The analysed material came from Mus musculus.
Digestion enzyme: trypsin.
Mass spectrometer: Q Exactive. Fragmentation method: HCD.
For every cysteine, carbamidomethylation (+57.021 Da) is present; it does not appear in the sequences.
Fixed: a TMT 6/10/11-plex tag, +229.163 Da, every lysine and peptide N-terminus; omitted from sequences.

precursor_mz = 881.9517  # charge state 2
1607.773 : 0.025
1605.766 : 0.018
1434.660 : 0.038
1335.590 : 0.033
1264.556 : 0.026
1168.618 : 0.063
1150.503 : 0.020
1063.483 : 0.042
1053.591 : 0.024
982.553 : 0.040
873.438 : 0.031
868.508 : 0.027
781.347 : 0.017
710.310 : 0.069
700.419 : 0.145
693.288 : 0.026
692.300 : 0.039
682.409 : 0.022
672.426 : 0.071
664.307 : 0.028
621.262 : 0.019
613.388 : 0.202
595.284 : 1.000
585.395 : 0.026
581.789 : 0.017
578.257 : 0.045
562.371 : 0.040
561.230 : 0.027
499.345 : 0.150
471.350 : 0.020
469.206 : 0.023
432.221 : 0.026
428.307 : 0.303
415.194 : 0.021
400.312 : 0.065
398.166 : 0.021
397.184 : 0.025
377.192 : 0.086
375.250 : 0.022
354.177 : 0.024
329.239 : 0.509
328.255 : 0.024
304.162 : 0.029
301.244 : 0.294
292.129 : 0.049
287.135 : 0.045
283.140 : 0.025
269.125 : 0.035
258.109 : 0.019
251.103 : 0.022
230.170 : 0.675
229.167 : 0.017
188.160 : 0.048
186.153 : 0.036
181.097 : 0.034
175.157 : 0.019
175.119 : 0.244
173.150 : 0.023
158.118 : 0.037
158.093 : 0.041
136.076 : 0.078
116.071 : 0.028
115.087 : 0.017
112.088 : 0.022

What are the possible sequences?
VVANSPANADYQER
How sure: high
Runners-up: nothing close

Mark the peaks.
112.088 is imm(R-NH3); 136.076 is imm(Y); 158.093 is y1-NH3; 175.119 is y1; 230.170 is tag ion; 258.109 is QE internal; 283.140 is PAN internal; 287.135 is y2-NH3; 292.129 is YQ internal; 301.244 is a1; 304.162 is y2; 329.239 is b1; 354.177 is PANA internal; 400.312 is a2; 415.194 is y3-NH3; 428.307 is b2; 432.221 is y3; 469.206 is PANAD internal; 471.350 is a3; 499.345 is b3; 578.257 is y4-NH3; 585.395 is a4; 595.284 is y4; 613.388 is b4; 672.426 is a5; 682.409 is b5-H2O; 692.300 is y5-H2O; 693.288 is y5-NH3; 700.419 is b5; 710.310 is y5; 781.347 is y6; 868.508 is b7; 873.438 is prec-NH3++; 982.553 is b8; 1053.591 is b9; 1063.483 is y9; 1150.503 is y10; 1168.618 is b10; 1264.556 is y11; 1335.590 is y12; 1434.660 is y13

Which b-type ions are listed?
b1, b2, b3, b4, b5, b7, b8, b9 and b10.

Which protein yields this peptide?
Isoform 2 of LIM domain-binding protein 3 (Ldb3, Q9JKS4-2), residues 108 to 121 (shared; other genes: 1).

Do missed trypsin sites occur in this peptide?
None present.

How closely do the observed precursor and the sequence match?
That is an error of +2.3 ppm, since the calculated m/z is 881.9497.